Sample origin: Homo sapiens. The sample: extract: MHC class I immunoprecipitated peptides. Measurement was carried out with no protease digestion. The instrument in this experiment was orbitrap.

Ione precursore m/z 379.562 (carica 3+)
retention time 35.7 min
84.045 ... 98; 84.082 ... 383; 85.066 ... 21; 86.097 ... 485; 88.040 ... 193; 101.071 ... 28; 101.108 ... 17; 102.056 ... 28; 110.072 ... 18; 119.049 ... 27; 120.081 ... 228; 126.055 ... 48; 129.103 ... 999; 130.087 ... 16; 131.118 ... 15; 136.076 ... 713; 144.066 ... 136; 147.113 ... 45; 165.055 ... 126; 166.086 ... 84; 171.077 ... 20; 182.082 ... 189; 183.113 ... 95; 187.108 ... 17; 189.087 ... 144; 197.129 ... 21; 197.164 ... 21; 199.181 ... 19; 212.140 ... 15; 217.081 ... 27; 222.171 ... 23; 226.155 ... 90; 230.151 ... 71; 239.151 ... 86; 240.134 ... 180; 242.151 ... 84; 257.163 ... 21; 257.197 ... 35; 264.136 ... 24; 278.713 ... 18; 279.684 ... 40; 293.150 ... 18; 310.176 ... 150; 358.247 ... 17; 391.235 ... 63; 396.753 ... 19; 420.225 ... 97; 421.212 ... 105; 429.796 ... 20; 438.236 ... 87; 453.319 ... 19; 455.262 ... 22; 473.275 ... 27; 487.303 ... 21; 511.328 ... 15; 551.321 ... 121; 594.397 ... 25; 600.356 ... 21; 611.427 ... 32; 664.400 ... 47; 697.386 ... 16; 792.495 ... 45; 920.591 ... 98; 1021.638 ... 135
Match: DTKKILQKY
Confidence: firm
Modified residues: none | Molecular formula: C52H89N13O15 | Cleavages seen: 8 of 8 | Protein match: UTP--glucose-1-phosphate uridylyltransferase (UGP2, Q16851) | Observed mass: 1135.664 Da | Residues whose order the peaks leave open: none
Peak assignments: 84.045: Imm-Q-NH3, 84.082: Imm-K-NH3, 86.097: Imm-L/I, 88.040: a(1), 101.071: Imm-Q, 101.108: Imm-K, 136.076: Imm-Y, 182.082: y(1), 189.087: a(2), 212.140: int(TK-H2O), 217.081: b(2), 230.151: int(TK), 242.151: int(LQ), 257.163: int(QK), 257.197: int(KK), 293.150: y(2)-NH3, 310.176: y(2), 358.247: int(TKK), 396.753: y(6)++, 420.225: y(3)-H2O, 421.212: y(3)-NH3, 438.236: y(3), 455.262: b(4)-H2O, 473.275: b(4), 511.328: y(8)++, 551.321: y(4), 664.400: y(5), 792.495: y(6), 920.591: y(7), 1021.638: y(8)